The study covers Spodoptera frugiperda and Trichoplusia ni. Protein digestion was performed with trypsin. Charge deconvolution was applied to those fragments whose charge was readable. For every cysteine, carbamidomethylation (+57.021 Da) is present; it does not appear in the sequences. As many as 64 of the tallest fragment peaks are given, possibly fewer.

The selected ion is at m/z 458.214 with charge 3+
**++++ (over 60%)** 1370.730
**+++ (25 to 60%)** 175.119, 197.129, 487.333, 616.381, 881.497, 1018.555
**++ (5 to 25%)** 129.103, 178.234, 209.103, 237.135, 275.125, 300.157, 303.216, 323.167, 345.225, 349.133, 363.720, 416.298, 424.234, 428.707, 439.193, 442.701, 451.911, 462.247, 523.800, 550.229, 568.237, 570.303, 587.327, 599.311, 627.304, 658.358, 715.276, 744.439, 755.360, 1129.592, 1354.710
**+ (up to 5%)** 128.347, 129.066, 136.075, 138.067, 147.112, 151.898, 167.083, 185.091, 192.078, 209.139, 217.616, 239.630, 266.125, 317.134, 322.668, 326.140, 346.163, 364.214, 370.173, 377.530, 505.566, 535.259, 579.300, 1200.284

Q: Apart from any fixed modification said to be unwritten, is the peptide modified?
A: Yes. Modification(s): oxidation on M6.

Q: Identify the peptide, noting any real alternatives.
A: HVDSEM(+15.99)AQNAVR
Estimated confidence: secure

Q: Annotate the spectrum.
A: 175.119 -> y(1); 209.139 -> a(2); 237.135 -> b(2); 345.225 -> y(3); 349.133 -> b(6)-H2O++; 439.193 -> b(4); 550.229 -> b(10)++; 568.237 -> b(5); 570.303 -> y(5)-NH3; 587.327 -> y(5); 658.358 -> y(6); 715.276 -> b(6)

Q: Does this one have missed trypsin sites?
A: Zero.

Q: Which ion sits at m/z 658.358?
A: m/z 658.358 is due to y(6), that is, the last 6 residues (AQNAVR), charge 1+.